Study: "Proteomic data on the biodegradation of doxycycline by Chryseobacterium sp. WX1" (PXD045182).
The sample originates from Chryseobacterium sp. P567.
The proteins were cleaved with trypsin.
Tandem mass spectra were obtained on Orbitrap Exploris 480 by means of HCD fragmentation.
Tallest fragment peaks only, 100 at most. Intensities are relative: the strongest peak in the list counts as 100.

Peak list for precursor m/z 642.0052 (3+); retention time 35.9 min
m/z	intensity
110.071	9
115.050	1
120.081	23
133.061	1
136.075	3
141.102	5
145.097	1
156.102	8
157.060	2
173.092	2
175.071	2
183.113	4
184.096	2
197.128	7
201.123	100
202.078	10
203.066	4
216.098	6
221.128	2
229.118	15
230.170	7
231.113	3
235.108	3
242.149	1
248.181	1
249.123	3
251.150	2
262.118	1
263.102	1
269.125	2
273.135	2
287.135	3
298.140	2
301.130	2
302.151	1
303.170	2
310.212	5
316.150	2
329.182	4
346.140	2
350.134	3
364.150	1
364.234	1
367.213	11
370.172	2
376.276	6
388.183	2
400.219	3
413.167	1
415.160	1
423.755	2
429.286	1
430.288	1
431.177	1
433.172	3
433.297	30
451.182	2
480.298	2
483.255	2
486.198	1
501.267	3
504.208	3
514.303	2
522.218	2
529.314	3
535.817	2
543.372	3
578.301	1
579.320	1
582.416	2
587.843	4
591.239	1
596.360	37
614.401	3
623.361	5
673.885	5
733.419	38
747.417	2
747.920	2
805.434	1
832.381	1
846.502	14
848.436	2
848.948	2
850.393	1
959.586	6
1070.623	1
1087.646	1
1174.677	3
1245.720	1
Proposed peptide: DISDFTASQLIHYGK[+229.1629]
Est. probability: 99%
Mods: a TMT 6/10/11-plex tag on K15; Monoisotopic mass: 1922.9941 Da; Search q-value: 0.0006; Observed mass: 1922.994 Da; Residues whose order the peaks leave open: D1-I2
Ions assigned:
  376.276 y1+ +K[+229.1629]
  433.297 y2+ +G
  596.360 y3+ +Y
  733.419 y4+ +H
  367.213 y4++
  846.502 y5+ +I
  423.755 y5++
  959.586 y6+ +L
  480.298 y6++
  1087.646 y7+ +Q
  1174.677 y8+ +S
  587.843 y8++
  1245.720 y9+ +A
  623.361 y9++
  673.885 y10++ +T
  747.417 y11++ +F
  229.118 b2+ +DI
  316.150 b3+ +S
  431.177 b4+ +D
  1070.623 y7-NH3+
  535.817 y7-NH3++
  298.140 b3-H2O+
  413.167 b4-H2O+
  201.123 a2+
  145.097 internal TA-CO
  173.092 internal TA
  175.071 internal SD-CO
  203.066 internal SD
  216.098 internal SQ
  221.128 internal FT-CO
  231.113 internal FT-H2O
  235.108 internal DF-CO
  242.149 internal QL
  249.123 internal FT
  251.150 internal IH
  263.102 internal DF
  269.125 internal ASQ-H2O
  273.135 internal HY-CO
  287.135 internal ASQ
  301.130 internal HY
  329.182 internal SQL
  346.140 internal DFT-H2O
  350.134 internal SDF
  364.150 internal DFT
  364.234 internal LIH
  388.183 internal TASQ
  400.219 internal ASQL
  451.182 internal SDFT
  110.071 immonium H
  120.081 immonium F
  136.075 immonium Y
  230.170 cleaved tag
  747.920 y11++ M+1